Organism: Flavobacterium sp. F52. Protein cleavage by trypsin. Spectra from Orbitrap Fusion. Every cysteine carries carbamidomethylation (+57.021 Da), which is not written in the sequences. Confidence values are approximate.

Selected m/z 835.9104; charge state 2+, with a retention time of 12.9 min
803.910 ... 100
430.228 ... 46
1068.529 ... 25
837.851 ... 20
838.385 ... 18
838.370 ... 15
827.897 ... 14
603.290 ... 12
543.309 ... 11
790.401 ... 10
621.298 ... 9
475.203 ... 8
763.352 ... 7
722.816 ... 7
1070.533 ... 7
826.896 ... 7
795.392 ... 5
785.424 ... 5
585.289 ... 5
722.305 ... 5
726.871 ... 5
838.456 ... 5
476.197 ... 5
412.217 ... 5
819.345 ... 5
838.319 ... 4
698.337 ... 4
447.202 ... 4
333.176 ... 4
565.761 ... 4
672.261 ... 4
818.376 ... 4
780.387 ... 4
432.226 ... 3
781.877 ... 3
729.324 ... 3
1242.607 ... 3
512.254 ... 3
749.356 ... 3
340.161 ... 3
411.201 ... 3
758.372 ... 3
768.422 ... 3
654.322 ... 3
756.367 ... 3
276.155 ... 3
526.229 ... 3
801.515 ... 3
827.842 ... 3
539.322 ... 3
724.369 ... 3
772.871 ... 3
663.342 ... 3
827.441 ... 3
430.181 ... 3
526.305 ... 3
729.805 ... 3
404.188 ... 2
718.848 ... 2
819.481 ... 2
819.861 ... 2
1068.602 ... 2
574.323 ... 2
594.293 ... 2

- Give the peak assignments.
  precursor-CH4SO++	803.91
y4	430.23
y11	1068.53
b6	603.29
y5	543.31
b13++	621.30
precursor-H2O++	826.90
y15++	726.87
y4-H2O	412.22
b15++	698.34
y3	333.18
b4-CH4SO	340.16
y2	276.16

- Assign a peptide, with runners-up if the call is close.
  1) M[Oxidation]AQGAKPGEGGQLPGEK - 99%

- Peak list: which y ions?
  y2, y3, y4, y5, y11 and y15.

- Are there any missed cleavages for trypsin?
  Count: 0.

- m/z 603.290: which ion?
  That's b6 at m/z 603.290, in other words the first 6 residues (MAQGAK), charge 1+.